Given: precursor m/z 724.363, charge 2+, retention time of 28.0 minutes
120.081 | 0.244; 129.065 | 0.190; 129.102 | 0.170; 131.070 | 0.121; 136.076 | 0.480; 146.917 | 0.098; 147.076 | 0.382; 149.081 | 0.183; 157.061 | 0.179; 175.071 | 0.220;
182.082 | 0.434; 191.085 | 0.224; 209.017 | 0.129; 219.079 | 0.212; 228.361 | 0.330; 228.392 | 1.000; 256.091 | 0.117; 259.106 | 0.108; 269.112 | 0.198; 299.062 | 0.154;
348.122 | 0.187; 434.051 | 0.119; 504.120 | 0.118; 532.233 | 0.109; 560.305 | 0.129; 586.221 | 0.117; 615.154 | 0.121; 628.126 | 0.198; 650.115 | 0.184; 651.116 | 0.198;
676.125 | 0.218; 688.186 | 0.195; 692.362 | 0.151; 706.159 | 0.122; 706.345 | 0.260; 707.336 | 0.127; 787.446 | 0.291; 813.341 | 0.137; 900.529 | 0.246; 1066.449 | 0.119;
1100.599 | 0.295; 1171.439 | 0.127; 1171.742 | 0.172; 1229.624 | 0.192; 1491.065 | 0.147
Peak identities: {"191.09": "a2", "219.08": "b2", "348.12": "b3", "560.31": "y5", "692.36": "p-CH4SO²⁺", "787.45": "y7", "900.53": "y8", "1100.60": "y10"}
Call: M(ox)AEAELVQEGKAR [90%]
Mods: oxidation on M1
Intensity explained: 18%
Backbone bonds with an ion: 5 of 12
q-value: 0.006
Species: Homo sapiens
Measured neutral mass: 1446.711 Da

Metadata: Species listed for the study: Homo sapiens and Mus musculus. Experimental condition: material: differentiated dopaminergic neurons. Protease used: trypsin. Spectra were acquired by HCD fragmentation; the instrument was Orbitrap Exploris 480.